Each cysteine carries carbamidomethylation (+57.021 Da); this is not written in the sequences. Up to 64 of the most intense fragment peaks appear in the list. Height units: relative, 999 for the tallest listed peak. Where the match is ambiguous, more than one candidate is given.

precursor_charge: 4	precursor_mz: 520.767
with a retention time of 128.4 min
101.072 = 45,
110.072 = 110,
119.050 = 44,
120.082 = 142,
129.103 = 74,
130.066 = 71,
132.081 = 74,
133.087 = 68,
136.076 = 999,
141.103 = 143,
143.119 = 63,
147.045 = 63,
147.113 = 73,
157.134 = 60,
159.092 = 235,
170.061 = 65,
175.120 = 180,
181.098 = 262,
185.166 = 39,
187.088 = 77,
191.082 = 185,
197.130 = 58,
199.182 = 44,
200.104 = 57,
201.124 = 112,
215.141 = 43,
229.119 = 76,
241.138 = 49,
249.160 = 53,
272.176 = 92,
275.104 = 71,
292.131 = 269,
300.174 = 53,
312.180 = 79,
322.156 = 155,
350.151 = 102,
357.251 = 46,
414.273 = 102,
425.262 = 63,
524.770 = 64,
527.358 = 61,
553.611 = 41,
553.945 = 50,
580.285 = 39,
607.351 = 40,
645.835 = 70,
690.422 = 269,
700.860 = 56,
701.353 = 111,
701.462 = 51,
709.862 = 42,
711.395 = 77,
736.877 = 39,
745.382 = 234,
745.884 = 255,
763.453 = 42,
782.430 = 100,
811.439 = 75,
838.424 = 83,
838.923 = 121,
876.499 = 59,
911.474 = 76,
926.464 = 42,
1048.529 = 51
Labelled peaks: 175.120 y1 +R | 312.180 y2 +H | 425.262 y3 +L | 711.395 y6 +GTQ | 782.430 y7 +A | 911.474 y8 +E | 1048.529 y9 +H | 524.770 y9++ | 645.835 y11++ +LE | 709.862 y12++ +Q | 745.382 y13++ +A | 838.424 y14++ +W | 292.131 b2 +YQ | 580.285 y10-H2O++ | 700.860 y12-H2O++ | 701.353 y12-NH3++ | 275.104 b2-NH3 | 200.104 int AQ | 272.176 int IW-CO | 300.174 int IW | 101.072 immonium Q | 110.072 immonium H | 136.076 immonium Y | 159.092 immonium W | 745.884 y13++ 13C | 838.923 y14++ 13C
Rank 1: YQIWAQLEHEAGTQLHR
Confidence: 99%
Calculated monoisotopic mass: 2079.0286 Da; Intensity explained: 54%; Backbone bonds with an ion: 12 of 16; Order taken from the database: Y1-Q2, L7-E8, G12-Q14

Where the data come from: In terms of species, the sample is from Homo sapiens. Precursors were fragmented using HCD.